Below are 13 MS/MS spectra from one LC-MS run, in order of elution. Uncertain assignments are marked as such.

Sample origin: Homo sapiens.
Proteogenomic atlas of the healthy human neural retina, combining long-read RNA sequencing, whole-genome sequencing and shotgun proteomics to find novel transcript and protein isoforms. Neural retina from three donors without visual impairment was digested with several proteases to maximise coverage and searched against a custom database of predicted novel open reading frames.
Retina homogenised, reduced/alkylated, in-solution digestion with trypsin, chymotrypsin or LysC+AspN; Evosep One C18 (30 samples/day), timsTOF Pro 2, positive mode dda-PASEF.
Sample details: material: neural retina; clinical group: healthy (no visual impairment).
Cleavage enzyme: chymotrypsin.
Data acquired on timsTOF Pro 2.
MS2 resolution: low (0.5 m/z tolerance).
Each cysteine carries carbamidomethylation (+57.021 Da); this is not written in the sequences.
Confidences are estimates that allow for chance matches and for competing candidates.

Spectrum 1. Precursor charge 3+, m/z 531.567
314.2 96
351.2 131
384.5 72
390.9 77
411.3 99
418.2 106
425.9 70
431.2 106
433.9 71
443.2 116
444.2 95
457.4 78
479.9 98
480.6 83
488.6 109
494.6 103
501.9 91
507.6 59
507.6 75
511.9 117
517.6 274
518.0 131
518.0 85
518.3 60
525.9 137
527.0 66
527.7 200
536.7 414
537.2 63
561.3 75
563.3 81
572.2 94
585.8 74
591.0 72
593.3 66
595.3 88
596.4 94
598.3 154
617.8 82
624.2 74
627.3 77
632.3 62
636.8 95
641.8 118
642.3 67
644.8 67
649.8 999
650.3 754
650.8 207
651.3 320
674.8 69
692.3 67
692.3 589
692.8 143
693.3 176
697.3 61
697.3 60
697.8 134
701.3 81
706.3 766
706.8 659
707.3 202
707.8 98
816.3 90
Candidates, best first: {"HGTM(ox)EEDKQPEIY": 0.99}
Peak labels:
* 351.2 = b6++
* 443.2 = b4
* 536.7 = b9++
* 572.2 = b5
* 632.3 = y5-NH3
* 701.3 = b6
* 706.3 = b12++
* 816.3 = b7

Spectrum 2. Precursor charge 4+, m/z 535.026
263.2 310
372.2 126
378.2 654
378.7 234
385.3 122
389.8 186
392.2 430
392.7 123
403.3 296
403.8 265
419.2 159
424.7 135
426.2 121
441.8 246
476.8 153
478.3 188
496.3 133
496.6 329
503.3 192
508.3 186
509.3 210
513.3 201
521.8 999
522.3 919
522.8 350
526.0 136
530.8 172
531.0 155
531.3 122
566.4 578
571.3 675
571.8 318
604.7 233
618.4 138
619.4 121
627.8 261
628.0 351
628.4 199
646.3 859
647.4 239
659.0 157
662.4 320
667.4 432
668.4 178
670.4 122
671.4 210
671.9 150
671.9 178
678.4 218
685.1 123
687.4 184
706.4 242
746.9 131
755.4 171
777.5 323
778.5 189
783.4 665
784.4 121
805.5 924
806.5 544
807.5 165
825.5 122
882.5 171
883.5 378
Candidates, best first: {"FRDLNHVCVISETGKAKY": 0.99}
Peak labels:
* 392.2 = b6++
* 419.2 = b3
* 441.8 = b7++
* 509.3 = y4
* 521.8 = b8++
* 566.4 = y5
* 571.3 = b9++
* 618.4 = a5
* 628.0 = b10++
* 646.3 = b5
* 647.4 = b5 13C
* 667.4 = y6
* 668.4 = y6 13C
* 671.4 = b11++
* 755.4 = a6
* 783.4 = b6
* 784.4 = b6 13C
* 882.5 = b7
* 883.5 = y8

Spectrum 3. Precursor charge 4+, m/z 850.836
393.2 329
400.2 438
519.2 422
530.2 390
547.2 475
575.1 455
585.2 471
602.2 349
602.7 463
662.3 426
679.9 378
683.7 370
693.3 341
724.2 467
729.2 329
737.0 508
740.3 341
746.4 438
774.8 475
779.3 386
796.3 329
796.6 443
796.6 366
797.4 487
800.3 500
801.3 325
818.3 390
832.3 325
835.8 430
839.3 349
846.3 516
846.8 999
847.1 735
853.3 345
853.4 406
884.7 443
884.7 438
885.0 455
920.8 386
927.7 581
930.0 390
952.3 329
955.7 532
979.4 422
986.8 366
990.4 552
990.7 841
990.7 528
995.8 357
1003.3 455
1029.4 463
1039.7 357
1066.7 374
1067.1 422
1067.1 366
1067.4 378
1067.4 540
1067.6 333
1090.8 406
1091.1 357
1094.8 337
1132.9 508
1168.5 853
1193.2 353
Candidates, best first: {"MANDSTETSEAGEEEEDHEGDSENKERMPF": 0.90}
Peak labels:
* 519.2 = b5
* 1039.7 = y17++

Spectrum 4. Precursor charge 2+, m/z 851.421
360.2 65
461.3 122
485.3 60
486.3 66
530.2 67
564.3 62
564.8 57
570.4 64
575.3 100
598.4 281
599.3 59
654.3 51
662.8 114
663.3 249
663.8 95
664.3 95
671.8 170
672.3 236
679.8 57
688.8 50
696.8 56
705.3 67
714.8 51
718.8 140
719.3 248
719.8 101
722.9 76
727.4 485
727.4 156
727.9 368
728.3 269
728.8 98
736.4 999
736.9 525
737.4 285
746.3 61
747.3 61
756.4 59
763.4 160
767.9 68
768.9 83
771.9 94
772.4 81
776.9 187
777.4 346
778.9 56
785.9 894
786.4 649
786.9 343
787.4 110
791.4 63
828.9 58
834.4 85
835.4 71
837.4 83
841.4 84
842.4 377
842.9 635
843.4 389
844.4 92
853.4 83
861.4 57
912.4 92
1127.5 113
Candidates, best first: {"QREALENANTNTEVL": 0.99}
Peak labels:
* 360.2 = y3
* 461.3 = y4
* 485.3 = b4
* 564.3 = b10++
* 570.4 = a5
* 575.3 = y5
* 598.4 = b5
* 599.3 = b5 13C
* 671.8 = b12++
* 727.4 = b6
* 736.4 = b13++
* 772.4 = y7-H2O
* 785.9 = b14++
* 841.4 = b7
* 842.4 = parent-H2O++
* 861.4 = y8
* 912.4 = b8
* 1127.5 = b10

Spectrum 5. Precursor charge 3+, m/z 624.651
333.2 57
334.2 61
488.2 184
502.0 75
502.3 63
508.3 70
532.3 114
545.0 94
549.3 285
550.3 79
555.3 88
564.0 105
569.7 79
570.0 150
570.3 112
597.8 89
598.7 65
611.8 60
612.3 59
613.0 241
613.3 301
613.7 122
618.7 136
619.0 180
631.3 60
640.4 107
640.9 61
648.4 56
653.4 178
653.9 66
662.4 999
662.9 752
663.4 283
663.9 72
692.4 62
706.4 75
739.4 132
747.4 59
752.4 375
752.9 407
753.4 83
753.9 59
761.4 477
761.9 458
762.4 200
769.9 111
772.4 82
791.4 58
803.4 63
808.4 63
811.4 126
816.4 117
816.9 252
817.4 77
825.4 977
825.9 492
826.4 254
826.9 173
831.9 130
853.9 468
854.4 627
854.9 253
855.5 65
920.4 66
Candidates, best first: {"KQLASEDISHITPTQGF": 0.99}
Peak labels:
* 333.2 = y3-H2O
* 334.2 = y3-NH3
* 532.3 = y5-NH3
* 549.3 = y5
* 550.3 = y5 13C
* 555.3 = b10++
* 611.8 = b11++
* 619.0 = parent-H2O+++
* 640.4 = b6-NH3
* 653.4 = b12-H2O++
* 662.4 = b12++
* 761.4 = b14++
* 772.4 = b7
* 808.4 = y15++
* 816.4 = b15-H2O++
* 825.4 = b15++
* 853.9 = b16++

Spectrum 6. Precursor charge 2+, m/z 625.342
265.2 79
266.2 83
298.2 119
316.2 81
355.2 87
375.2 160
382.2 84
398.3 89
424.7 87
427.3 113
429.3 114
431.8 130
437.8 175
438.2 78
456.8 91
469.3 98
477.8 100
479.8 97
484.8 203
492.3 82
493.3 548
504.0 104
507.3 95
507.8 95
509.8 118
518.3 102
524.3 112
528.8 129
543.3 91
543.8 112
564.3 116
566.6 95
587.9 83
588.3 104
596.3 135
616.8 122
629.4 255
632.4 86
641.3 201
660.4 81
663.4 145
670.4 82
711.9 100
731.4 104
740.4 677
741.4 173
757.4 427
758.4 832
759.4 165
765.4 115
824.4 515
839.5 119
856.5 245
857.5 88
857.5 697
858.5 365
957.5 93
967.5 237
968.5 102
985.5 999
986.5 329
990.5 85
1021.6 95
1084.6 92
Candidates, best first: {"EVSGSKAVVQVF": 0.99}
Peak labels:
* 265.2 = y2
* 298.2 = b3-H2O
* 316.2 = b3
* 355.2 = b4-H2O
* 375.2 = y3-H2O
* 492.3 = y4
* 493.3 = b10++
* 588.3 = b6
* 641.3 = b7-H2O
* 740.4 = b8-H2O
* 758.4 = b8
* 759.4 = b8 13C
* 839.5 = b9-H2O
* 857.5 = b9
* 858.5 = b9 13C
* 967.5 = b10-H2O
* 985.5 = b10
* 986.5 = b10 13C
* 1021.6 = y10
* 1084.6 = b11

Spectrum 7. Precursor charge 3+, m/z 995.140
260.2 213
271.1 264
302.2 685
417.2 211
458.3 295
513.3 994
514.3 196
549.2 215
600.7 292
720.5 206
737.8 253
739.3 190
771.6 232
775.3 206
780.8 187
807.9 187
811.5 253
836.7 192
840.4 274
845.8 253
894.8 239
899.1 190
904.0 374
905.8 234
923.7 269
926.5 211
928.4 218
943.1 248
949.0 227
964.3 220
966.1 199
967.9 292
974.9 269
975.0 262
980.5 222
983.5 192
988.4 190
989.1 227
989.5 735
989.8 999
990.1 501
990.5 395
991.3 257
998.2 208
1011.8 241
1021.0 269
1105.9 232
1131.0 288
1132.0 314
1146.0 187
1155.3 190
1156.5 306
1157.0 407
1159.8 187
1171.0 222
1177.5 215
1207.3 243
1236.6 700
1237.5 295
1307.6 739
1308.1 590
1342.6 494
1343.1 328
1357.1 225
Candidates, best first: {"ASLVSNTSSGEGSQPSRTENRDPLPNPW": 0.90}
Peak labels:
* 302.2 = y2
* 458.3 = b5
* 513.3 = y4
* 514.3 = y4 13C
* 904.0 = y15++
* 989.5 = parent-H2O+++
* 1131.0 = b22++
* 1156.5 = y21++
* 1177.5 = b13
* 1236.6 = b24++
* 1307.6 = y24++

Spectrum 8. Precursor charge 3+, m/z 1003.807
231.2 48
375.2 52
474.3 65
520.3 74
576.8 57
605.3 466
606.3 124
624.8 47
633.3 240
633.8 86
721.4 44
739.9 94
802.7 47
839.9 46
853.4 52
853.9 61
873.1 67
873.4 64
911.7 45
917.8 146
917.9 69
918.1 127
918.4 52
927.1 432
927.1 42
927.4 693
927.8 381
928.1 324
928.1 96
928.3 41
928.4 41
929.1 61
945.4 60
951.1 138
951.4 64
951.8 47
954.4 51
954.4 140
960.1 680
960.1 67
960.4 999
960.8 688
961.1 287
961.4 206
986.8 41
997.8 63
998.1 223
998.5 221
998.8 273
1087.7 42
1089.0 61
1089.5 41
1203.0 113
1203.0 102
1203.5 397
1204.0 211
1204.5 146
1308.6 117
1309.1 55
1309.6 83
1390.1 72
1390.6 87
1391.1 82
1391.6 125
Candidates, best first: {"KPSDEHKTDLNPDNLQGGDDLDPNYVL": 0.60}
Peak labels:
* 231.2 = y2
* 605.3 = y5
* 606.3 = y5 13C
* 633.3 = b11++
* 927.4 = b25+++
* 945.4 = b17++
* 960.4 = b26+++
* 998.1 = parent-H2O+++
* 1089.0 = b20++
* 1203.5 = b22++
* 1308.6 = b24++
* 1390.6 = b25++

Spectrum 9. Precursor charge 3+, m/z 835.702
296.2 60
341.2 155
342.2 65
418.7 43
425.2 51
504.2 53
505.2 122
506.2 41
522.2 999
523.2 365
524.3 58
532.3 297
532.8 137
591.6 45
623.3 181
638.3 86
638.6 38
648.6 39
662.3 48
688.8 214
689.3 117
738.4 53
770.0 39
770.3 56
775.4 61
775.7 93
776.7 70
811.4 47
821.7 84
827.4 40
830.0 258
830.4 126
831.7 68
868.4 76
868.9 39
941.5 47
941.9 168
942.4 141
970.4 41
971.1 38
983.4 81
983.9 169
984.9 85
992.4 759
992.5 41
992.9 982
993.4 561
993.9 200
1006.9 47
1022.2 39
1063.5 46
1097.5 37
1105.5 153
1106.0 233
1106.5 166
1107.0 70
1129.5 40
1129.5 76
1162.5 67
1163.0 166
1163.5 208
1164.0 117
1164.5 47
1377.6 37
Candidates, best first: {"VHRDTPENNPDTPFDFTPENY": 0.90}
Peak labels:
* 296.2 = y2
* 425.2 = y3
* 504.2 = y4-H2O
* 505.2 = y4-NH3
* 506.2 = y4-NH3 13C
* 522.2 = y4
* 523.2 = y4 13C
* 532.3 = b9++
* 623.3 = y5
* 638.3 = b11++
* 688.8 = b12++
* 770.3 = y6
* 775.7 = b20+++
* 830.0 = parent-H2O+++
* 941.9 = b16++
* 983.4 = b17-H2O++
* 992.9 = b17++
* 1063.5 = b9
* 1106.0 = b19++
* 1129.5 = y9
* 1163.0 = b20++

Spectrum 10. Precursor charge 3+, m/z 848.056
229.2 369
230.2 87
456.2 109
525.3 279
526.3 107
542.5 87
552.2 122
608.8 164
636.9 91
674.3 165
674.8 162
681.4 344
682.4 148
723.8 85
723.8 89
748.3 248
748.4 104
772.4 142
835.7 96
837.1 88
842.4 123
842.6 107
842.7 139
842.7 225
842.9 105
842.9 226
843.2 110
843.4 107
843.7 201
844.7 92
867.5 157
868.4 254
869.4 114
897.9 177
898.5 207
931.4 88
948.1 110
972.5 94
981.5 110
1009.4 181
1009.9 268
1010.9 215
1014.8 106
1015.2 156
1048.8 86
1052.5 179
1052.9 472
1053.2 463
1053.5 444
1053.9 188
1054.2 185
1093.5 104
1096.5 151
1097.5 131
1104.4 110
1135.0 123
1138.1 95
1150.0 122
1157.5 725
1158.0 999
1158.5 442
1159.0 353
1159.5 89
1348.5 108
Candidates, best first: {"NFNGEGEPEELMVDNWRPAQPL": 0.90}
Peak labels:
* 229.2 = y2
* 525.3 = y5
* 526.3 = y5 13C
* 608.8 = b11++
* 674.3 = b12++
* 681.4 = y6
* 682.4 = y6 13C
* 723.8 = b13++
* 748.3 = b7
* 842.4 = parent-H2O+++
* 867.5 = y7
* 897.9 = y15++
* 931.4 = b16++
* 981.5 = y8
* 1009.9 = b17++
* 1093.5 = b19++
* 1096.5 = y9
* 1097.5 = y9 13C
* 1158.0 = b20++

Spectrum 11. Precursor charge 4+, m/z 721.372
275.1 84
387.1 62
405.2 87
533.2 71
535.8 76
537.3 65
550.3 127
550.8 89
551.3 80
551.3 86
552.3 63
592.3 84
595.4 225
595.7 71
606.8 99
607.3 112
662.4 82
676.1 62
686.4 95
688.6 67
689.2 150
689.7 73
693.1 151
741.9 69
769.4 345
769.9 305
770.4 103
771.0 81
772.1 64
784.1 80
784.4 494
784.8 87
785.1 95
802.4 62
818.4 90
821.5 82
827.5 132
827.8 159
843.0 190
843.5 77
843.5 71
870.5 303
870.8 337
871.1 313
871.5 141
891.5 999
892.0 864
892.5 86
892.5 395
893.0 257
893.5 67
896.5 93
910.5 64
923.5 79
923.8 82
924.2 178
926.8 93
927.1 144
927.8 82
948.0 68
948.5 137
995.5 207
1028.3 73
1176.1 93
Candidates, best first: {"NCEEPTEKLPFPIIDDRNRELAIL": 0.99}
Peak labels:
* 275.1 = b2
* 387.1 = b3-NH3
* 533.2 = b4
* 550.3 = y9++
* 769.4 = y13++
* 784.4 = y20+++
* 827.5 = y21+++
* 843.0 = y14++
* 870.5 = y22+++
* 891.5 = y15++
* 923.8 = y23+++
* 948.5 = y16++
* 1028.3 = b17++
* 1176.1 = y20++

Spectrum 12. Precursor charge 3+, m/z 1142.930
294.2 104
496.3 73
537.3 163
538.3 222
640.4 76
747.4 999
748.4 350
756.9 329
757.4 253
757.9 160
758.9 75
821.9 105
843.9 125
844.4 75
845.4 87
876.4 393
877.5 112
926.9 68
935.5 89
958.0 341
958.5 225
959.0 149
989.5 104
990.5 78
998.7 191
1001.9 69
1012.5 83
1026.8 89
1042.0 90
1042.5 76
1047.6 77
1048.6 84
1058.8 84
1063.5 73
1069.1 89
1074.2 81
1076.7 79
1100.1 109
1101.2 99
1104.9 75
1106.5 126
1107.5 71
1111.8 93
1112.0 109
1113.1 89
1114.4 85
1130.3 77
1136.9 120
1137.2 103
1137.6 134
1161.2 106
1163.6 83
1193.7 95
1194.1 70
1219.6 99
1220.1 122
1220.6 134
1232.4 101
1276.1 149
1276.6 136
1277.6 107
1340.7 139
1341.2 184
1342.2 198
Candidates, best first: {"IAIASTTVETTDPEKEVEPALELLEPIDQKF": 0.90}
Peak labels:
* 294.2 = y2
* 537.3 = y4
* 640.4 = b7-H2O
* 747.4 = y6
* 748.4 = y6 13C
* 756.9 = y13++
* 757.4 = b8
* 843.9 = b16++
* 876.4 = y7
* 877.5 = y7 13C
* 935.5 = y16++
* 958.0 = b18++
* 989.5 = y8
* 1042.0 = b20++
* 1136.9 = parent-H2O+++
* 1161.2 = y20-H2O++
* 1163.6 = b22++
* 1220.1 = b23++
* 1220.6 = y21++
* 1276.1 = b24++
* 1341.2 = b25++

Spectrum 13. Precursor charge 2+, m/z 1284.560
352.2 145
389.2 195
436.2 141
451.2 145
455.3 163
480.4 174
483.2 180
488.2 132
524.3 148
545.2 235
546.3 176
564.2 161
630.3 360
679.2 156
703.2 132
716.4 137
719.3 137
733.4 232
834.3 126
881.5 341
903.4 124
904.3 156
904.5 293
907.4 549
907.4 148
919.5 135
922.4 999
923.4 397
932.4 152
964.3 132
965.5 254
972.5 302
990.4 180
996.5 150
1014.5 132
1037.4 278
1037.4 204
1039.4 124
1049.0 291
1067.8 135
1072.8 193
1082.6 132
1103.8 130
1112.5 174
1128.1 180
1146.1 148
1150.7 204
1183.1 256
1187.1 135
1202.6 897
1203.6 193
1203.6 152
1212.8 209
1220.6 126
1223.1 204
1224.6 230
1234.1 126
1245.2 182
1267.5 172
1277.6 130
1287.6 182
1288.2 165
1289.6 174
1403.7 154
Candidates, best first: {"(pyro)-QDFVRDYPVVSIEDPFDQDDW": 0.90}
Peak labels:
* 455.3 = b4-H2O
* 545.2 = y4-H2O
* 716.4 = a6
* 904.3 = y7-H2O
* 907.4 = b7
* 922.4 = y7
* 923.4 = y7 13C
* 1037.4 = y8
* 1202.6 = b10
* 1203.6 = b10 13C
* 1289.6 = b11